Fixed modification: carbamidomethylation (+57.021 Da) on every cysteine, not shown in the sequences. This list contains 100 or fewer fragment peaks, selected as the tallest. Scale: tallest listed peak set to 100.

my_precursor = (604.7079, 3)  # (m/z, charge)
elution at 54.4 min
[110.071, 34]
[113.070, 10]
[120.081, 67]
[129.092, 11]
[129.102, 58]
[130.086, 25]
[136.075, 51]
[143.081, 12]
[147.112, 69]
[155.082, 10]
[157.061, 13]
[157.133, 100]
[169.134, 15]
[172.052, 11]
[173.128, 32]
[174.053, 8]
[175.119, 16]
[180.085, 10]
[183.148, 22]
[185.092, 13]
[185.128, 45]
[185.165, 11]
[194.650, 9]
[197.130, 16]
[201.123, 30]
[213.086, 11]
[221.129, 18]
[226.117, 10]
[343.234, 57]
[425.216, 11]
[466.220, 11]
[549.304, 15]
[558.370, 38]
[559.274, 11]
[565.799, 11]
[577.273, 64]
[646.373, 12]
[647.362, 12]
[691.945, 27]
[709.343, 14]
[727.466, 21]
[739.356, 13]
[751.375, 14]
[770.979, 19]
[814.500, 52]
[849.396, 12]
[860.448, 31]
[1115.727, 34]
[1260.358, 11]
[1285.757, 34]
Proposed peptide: ALSSAGPIPIRPPIVPVK (90%)
PTMs: none
Elemental formula: C85H146N22O21
Share of listed intensity explained: 44%
Backbone bonds with an ion: 7 of 17
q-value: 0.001
Peak assignments: 157.133 -> a2, 147.112 -> y1, 129.102 -> y1-H2O, 343.234 -> y3, 814.500 -> y16++, 185.128 -> b2, 558.370 -> y10++, 1115.727 -> y10, 691.945 -> y13++, 130.086 -> y1-NH3, 727.466 -> y14++, 770.979 -> y15++, 226.117 -> internal-AGP

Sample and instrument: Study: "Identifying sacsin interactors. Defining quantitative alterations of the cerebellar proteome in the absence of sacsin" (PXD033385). Species in the dataset: Homo sapiens and Mus musculus. Sample conditions: strain: C57BL/6; material: cerebellum; genotype: wild type; extract: whole tissue lysate (8 M urea); method: Orbitrap Exploris 480. The protease here was trypsin. MS2 fragmentation method: HCD.